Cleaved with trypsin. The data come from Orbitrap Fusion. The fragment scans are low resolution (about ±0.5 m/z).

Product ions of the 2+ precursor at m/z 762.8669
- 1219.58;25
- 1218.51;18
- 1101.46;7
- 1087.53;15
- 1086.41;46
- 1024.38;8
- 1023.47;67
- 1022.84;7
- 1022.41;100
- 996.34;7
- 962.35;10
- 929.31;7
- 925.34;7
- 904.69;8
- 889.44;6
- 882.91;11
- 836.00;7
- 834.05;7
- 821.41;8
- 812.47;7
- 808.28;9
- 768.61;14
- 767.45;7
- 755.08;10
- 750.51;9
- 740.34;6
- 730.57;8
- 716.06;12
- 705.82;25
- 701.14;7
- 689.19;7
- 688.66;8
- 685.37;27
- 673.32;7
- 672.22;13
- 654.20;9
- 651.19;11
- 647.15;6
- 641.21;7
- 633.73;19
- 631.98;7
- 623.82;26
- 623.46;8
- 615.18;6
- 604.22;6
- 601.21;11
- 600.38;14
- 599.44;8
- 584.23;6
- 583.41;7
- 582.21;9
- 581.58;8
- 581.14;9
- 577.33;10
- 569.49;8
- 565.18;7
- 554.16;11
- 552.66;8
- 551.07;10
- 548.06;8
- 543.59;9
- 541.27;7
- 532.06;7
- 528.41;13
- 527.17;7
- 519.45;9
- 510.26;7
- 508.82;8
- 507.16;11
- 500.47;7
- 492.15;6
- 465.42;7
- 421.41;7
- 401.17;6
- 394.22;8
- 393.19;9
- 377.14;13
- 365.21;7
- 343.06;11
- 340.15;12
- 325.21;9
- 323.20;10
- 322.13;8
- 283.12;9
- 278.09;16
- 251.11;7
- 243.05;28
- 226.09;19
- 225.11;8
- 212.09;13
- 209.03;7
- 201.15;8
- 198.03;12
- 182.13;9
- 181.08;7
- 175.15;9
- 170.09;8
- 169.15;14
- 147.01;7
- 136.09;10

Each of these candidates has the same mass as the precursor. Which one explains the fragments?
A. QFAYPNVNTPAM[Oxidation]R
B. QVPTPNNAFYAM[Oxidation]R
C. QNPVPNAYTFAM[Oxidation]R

C, namely QNPVPNAYTFAM[Oxidation]R. b and y ions matched to peaks: 5 for A, 5 for B and 8 for C.

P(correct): 0.99
Labelled peaks:
ion	m/z
immonium Y	136.09
y1	175.15
b2-H2O	225.11
b2-NH3	226.09
b2	243.05
y2 or b3-H2O	322.13
b3-NH3	323.20
b3	340.15
y3	393.19
y5	641.21
y9	1086.41
y9 M+1	1087.53